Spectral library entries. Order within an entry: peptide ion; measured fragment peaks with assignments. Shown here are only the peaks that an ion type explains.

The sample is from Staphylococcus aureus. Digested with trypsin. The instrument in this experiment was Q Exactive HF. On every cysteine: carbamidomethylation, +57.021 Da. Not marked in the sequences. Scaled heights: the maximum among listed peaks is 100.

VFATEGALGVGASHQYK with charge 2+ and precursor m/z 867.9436
120.081 | 78 immonium F; 129.102 | 17 y1-18; 136.076 | 19 immonium Y; 173.092 | 17 internal AT; 185.129 | 36 internal AL; 219.149 | 95 a2; 231.098 | 16 internal TE; 247.144 | 100 b2
266.125 | 19 internal HQ; 318.181 | 29 b3; 353.158 | 19 internal SHQ; 420.224 | 17 y3-18; 421.207 | 18 y3-17; 438.235 | 16 y3; 575.294 | 38 y4; 662.327 | 29 y5
733.364 | 14 y6; 790.384 | 85 y7; 889.452 | 32 y8; 946.474 | 99 y9; 1059.560 | 50 y10; 1130.598 | 19 y11; 1187.617 | 48 y12; 1316.659 | 16 y13
1417.706 | 15 y14
P(correct): 99%